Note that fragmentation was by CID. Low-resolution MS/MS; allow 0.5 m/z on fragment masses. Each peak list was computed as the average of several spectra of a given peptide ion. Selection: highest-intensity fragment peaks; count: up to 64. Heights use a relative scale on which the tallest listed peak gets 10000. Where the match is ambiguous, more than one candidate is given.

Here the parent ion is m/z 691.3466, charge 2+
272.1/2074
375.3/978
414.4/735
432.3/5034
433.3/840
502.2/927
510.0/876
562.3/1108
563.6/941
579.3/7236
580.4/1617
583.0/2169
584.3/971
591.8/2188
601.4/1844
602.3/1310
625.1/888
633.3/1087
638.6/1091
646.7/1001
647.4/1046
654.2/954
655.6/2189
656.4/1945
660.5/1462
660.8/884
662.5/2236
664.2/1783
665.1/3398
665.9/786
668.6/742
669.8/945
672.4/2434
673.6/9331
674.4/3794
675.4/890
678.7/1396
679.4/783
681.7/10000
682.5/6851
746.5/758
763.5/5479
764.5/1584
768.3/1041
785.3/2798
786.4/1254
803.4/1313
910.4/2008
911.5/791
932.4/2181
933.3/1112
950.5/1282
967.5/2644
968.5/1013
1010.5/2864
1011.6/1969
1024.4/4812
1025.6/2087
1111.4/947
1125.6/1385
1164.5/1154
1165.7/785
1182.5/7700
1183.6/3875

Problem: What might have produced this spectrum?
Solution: AQGTGGFALFGGGNK [high]

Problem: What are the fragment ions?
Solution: {"y4": 375.3, "y5-H2O": 414.4, "y5": 432.3, "y5 iso1": 433.3, "y6-NH3": 562.3, "y6": 579.3, "y6 iso1": 580.4, "y13++": 591.8, "b7-H2O": 601.4, "b8-H2O": 672.4, "y8-NH3": 746.5, "y8": 763.5, "y8 iso1": 764.5, "b9-H2O": 785.3, "b9": 803.4, "y9": 910.4, "y9 iso1": 911.5, "b10-H2O": 932.4, "b10-H2O iso1": 933.3, "b10": 950.5, "y10": 967.5, "y10 iso1": 968.5, "y11": 1024.4, "y11 iso1": 1025.6, "y12": 1125.6, "y13": 1182.5, "y13 iso1": 1183.6}

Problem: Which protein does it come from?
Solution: Probable vesicular-fusion protein sec17 homolog (sec17, Q9P4X4), residues 16 to 30.

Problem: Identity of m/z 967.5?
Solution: m/z 967.5 is due to y10, that is, the last 10 residues (GFALFGGGNK), charge 1+.

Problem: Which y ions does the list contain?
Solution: y4, y5, y6, y8, y9, y10, y11, y12 and y13.

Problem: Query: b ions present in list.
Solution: b9 and b10.